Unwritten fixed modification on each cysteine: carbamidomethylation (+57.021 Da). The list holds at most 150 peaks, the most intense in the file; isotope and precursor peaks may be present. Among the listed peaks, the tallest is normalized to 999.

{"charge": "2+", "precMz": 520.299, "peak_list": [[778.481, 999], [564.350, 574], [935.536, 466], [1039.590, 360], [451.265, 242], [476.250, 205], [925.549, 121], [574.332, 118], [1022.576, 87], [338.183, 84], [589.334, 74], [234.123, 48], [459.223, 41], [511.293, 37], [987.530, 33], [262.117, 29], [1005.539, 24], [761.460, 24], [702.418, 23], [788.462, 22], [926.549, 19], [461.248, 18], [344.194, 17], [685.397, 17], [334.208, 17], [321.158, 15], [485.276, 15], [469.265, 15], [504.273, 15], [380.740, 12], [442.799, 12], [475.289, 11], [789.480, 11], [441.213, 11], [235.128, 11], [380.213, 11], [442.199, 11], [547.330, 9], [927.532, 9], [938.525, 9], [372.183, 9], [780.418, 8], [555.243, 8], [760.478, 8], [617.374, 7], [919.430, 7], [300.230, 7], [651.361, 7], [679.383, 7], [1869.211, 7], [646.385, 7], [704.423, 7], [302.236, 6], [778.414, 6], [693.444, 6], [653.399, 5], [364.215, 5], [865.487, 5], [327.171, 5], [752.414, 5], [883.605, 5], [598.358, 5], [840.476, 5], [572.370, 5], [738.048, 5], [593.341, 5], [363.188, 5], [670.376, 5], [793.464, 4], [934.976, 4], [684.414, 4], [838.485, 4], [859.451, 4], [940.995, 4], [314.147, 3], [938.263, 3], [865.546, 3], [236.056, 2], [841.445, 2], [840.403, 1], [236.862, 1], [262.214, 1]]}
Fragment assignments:
338.183  y2
451.265  y3
564.350  y4
778.481  y5
925.549  y6
262.117  b2
476.250  b3
589.334  b4
702.418  b5
865.487  b6
321.158  y2-NH3
761.460  y5-NH3
459.223  b3-NH3
685.397  b5-NH3
234.123  a2
511.293  p-H2O++
1039.590  p
475.289  FK(+86.04)I internal
235.128  a2 iso1
926.549  y6 iso1
Sequence: NFK(+86.04)IIYR
Match confidence: good, 85%
Formula: C50H78N12O12; Monoisotopic mass: 1038.5862 Da; Explained intensity: 72%; Bonds covered: 6 of 6

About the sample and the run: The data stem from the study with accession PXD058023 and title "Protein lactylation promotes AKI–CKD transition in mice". Taxon: Mus musculus. Conditions of this sample: material: kidney. The digesting enzyme was trypsin. The instrument used was timsTOF Pro. Peaks come from MaxQuant's processed lists, in which most multiply charged fragments are given as 1+.